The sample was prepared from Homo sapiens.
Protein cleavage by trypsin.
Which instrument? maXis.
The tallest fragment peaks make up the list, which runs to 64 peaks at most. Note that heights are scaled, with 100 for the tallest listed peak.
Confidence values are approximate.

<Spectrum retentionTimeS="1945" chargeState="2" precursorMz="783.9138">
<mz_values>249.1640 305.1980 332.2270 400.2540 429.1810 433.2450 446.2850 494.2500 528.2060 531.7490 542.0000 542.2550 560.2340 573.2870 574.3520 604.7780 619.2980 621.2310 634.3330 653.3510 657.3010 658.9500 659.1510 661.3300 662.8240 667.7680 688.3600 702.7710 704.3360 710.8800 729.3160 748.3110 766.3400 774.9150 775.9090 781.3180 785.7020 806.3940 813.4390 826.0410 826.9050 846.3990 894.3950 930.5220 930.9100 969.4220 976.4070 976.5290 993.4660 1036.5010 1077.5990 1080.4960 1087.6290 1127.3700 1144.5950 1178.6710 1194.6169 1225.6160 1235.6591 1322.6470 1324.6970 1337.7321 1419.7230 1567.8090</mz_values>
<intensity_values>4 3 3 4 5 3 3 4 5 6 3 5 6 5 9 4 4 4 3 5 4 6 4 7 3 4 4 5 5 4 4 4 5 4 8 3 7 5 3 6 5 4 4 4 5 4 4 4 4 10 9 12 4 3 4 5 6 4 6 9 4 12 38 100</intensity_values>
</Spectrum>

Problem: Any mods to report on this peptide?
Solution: None to report.

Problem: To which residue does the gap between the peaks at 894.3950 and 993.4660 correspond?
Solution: The interval measures 99.0710 and matches valine (V), residue mass 99.0684.

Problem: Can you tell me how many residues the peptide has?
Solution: The peptide is 14 residues long.

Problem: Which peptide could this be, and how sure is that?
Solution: FPSGTFEQVSQLVK
Chance of being right: 0.99
Other possibilities: none

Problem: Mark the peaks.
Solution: 574.3520 y5 | 930.5220 y8 | 1077.5990 y9 | 1235.6591 y11 | 766.3400 b7 | 894.3950 b8 | 993.4660 b9 | 1080.4960 b10

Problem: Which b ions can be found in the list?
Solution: b7, b8, b9 and b10.